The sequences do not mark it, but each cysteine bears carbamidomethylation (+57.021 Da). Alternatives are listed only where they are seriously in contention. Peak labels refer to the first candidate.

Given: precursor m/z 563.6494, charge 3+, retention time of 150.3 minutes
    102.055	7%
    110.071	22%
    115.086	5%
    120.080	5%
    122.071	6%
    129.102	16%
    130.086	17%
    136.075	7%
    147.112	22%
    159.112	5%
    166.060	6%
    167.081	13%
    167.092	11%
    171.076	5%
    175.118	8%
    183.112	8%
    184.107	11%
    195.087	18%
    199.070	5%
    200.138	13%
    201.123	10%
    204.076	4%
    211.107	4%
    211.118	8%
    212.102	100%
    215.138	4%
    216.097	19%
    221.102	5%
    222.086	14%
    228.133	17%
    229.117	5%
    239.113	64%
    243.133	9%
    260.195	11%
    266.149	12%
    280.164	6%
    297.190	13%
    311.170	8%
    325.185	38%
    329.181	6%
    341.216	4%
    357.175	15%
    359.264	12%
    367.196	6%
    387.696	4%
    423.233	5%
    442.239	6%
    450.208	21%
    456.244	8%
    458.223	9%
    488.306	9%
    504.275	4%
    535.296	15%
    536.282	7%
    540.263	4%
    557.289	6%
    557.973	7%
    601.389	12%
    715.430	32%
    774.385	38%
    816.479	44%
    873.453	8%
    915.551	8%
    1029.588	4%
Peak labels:
internal PN: 212.10
b2: 239.11
y7: 816.48
b7: 774.39
internal PNI: 325.19
y6: 715.43
y1: 147.11
imm H: 110.07
b4: 450.21
internal TN: 216.10
internal NI: 228.13
y1-NH3: 130.09
y1-H2O: 129.10
internal NLE: 357.18
internal NI-CO: 200.14
y5: 601.39
y3: 359.26
y2: 260.20
internal PN-CO: 184.11
internal VT: 201.12
internal LE: 243.13
y4: 488.31
internal TNLE: 458.22
b8: 873.45
internal NLEV: 456.24
internal PNV: 311.17
y8: 915.55
a2: 211.12
internal VT-H2O: 183.11
internal PNIPN: 536.28
imm E: 102.06
precursor-NH3+++: 557.97
internal TNL: 329.18
internal EV: 229.12
b2-H2O: 221.10
internal LE-CO: 215.14
y9: 1029.59
b7++: 387.70
internal EV-H2O: 211.11
Candidate: THPNIPNVTNLEVIK
P(correct): 0.99
Mods: none | Theoretical neutral mass: 1687.9257 Da | Explained intensity: 77% | Bond coverage: 11 of 14 | Observed mass: 1687.926 Da | Order taken from the database: T1-H2, P3-N4, I5-P6

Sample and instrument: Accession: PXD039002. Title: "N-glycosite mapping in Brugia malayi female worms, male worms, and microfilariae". The analysed material came from Brugia malayi. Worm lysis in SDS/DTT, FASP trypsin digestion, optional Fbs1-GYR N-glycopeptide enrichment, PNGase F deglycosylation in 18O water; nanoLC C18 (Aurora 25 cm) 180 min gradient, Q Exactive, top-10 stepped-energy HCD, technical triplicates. Sample details: material: whole worms; time: adult male; treatment: PNGase F deglycosylation in 18O water; extract: total tryptic peptides (no enrichment). Enzyme used for proteolysis: trypsin. The measurements were made on Q Exactive.